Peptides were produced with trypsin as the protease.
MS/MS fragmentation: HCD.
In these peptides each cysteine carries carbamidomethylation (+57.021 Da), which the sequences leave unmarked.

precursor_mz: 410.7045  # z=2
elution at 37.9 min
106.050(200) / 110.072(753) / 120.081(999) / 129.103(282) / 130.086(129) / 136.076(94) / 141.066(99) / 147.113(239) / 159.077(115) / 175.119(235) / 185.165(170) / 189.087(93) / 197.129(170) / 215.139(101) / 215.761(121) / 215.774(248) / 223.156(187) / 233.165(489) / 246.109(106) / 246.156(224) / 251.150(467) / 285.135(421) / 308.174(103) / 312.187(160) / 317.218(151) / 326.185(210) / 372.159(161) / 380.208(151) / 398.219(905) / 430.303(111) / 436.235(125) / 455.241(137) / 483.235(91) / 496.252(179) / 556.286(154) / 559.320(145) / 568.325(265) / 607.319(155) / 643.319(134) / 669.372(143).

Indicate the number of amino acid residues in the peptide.
A total of 7 residues.

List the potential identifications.
#1 LFHLGM[Oxidation]S [98%]

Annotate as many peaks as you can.
120.081 -> F immonium; 398.219 -> b3; 110.072 -> H immonium; 233.165 -> a2; 568.325 -> b5; 106.050 -> y1; 496.252 -> y5-CH4SO; 380.208 -> b3-H2O; 455.241 -> FHLG internal; 643.319 -> y6-CH4SO; 246.109 -> y3-CH4SO; 308.174 -> HLG internal; 189.087 -> y2-CH4SO